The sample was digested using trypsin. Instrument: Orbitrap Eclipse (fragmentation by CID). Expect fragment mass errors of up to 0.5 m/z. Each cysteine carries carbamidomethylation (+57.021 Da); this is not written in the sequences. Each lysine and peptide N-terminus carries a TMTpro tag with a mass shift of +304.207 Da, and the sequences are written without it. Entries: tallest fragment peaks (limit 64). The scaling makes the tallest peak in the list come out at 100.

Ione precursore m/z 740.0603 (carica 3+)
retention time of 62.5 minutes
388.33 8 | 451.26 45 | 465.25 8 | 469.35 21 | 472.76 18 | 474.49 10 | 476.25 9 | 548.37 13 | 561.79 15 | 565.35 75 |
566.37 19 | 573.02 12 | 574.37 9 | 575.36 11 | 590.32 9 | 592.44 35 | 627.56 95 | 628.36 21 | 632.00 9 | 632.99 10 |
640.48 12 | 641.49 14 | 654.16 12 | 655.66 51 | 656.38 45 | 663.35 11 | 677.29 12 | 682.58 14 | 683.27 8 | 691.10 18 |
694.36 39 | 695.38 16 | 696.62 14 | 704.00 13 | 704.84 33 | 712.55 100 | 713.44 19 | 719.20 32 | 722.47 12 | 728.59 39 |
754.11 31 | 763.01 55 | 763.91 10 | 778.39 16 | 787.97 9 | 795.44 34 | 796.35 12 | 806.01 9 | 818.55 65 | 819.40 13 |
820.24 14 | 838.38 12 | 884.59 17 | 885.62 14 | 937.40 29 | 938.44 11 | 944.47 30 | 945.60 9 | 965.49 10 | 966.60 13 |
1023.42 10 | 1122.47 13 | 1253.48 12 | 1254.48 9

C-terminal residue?
Lysine [K].

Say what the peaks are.
451.26 [y1], 565.35 [y2], 694.36 [y3], 795.44 [y4], 965.49 [y6], 641.49 [y9 2+], 691.10 [y10 2+], 838.38 [b4], 937.40 [b5], 1122.47 [b7], 561.79 [b7 2+], 1253.48 [b8], 627.56 [b8 2+], 655.66 [b9 2+], 712.55 [b10 2+], 763.01 [b11 2+], 677.29 [y3-NH3], 778.39 [y4-NH3], 754.11 [b11-H2O 2+], 818.55 [b12-H2O 2+], 663.35 [a3], 884.59 [b13 2+ or y13-NH3 2+], 566.37 [y2 13C], 695.38 [y3 13C], 796.35 [y4 13C], 938.44 [b5 13C], 1254.48 [b8 13C]

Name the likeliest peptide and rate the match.
EEQFVGQMGLTENK - 99%

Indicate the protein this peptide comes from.
PDZ domain-containing protein 8 (PDZD8, Q8NEN9), residues 827 to 840.

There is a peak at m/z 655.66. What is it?
Assignment for m/z 655.66: b9 2+, i.e. the first 9 residues (EEQFVGQMG), charge 2+.